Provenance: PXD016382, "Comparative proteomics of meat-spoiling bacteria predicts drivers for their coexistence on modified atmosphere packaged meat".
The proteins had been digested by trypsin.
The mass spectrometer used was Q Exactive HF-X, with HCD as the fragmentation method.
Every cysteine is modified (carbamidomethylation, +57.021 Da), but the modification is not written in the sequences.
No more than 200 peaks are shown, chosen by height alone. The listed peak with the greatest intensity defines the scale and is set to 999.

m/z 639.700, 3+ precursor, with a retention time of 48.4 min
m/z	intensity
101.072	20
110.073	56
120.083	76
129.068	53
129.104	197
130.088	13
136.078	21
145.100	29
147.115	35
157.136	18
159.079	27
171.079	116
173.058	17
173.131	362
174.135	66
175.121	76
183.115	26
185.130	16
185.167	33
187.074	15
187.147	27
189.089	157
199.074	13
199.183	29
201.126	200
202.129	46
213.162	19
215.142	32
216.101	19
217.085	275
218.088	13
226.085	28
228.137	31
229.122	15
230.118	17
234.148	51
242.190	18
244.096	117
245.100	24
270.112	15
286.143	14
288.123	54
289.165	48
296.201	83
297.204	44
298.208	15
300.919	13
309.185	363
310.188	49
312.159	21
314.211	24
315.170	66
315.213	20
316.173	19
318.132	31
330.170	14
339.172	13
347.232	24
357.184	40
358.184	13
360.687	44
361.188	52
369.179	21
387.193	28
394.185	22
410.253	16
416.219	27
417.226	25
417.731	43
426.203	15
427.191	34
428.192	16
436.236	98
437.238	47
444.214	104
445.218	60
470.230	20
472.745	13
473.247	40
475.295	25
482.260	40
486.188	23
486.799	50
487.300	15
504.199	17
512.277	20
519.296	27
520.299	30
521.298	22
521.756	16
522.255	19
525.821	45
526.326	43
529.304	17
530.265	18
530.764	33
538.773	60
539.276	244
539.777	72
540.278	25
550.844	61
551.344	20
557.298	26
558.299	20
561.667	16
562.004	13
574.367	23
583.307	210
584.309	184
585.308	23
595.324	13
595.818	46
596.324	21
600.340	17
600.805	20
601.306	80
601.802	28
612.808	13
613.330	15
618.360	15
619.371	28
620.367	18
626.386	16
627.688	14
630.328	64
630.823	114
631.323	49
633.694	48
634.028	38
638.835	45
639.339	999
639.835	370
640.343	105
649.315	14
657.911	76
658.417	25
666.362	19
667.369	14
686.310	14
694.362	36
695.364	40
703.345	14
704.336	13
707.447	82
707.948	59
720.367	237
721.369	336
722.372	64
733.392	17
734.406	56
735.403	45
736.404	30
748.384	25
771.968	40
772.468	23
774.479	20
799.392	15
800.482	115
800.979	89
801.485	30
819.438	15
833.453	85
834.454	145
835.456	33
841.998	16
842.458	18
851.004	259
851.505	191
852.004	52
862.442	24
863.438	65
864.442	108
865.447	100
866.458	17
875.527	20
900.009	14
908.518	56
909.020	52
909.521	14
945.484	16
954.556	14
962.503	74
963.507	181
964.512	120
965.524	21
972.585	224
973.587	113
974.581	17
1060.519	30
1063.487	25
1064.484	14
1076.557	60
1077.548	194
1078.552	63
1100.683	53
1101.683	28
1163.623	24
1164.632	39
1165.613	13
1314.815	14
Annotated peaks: 217.085 b(2)+; 851.004 y(16)++; 972.585 y(9)+; 129.104 y(1)-H2O+; 851.505 y(16)++ isotope; 189.089 a(2)+; 800.482 y(15)++; 973.587 y(9)+ isotope; 800.979 y(15)++ isotope; 296.201 internal VTI-H2O; 707.447 y(13)++; 657.911 y(12)++; 550.844 y(10)++; 707.948 y(13)++ isotope; 908.518 y(17)++; 288.123 internal TGE; 1100.683 y(10)+; 909.020 y(17)++ isotope; 852.004 y(16)++ 2nd isotope; 234.148 y(2)+; 486.799 y(9)++; 633.694 precursor-H2O+++; 771.968 y(14)++; 634.028 precursor-H2O+++ isotope; 147.115 y(1)+; 318.132 b(3)+; 801.485 y(15)++ 2nd isotope; 387.193 internal TGEV; 1101.683 y(10)+ isotope; 658.417 y(12)++ isotope; 475.295 y(4)+; 347.232 y(3)+; 314.211 internal VTI; 772.468 y(14)++ isotope; 574.367 y(5)+; 486.188 b(5)-H2O+; 312.159 internal EVT-H2O; 101.072 Imm-Q; 551.344 y(10)++ isotope; 774.479 y(7)+; 875.527 y(8)+; 504.199 b(5)+; 841.998 y(16)-H2O++; 799.392 b(8)-H2O+; 487.300 y(9)++ isotope; 270.112 internal TGE-H2O; 686.310 b(7)-H2O+; 286.143 internal GEV; 900.009 y(17)-NH3++; 1314.815 y(12)+; 909.521 y(17)++ 2nd isotope; 330.170 internal EVT; 199.074 b(2)-H2O+; 130.088 y(1)-NH3+; 218.088 b(2)+ isotope
Candidate: TDTGEVTIKPTSLVQLSK
Confidence: firm, 99%
Not ruled out: none close
Modifications: none
Explained intensity: 26%
Bond coverage: 15 of 17
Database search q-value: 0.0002
Observed mass: 1916.078 Da
Residues whose order the peaks leave open: T7-I8, S12-L13
Probably co-isolated: SLNELHFFNR, 2+, precursor 638.83. Ions: 175.121 y(1)+; 201.126 b(2)+; 289.165 y(2)+; 315.170 b(3)+; 436.236 y(3)+; 444.214 b(4)+; 557.298 b(5)+; 583.307 y(4)+; 694.362 b(6)+; 720.367 y(5)+; 833.453 y(6)+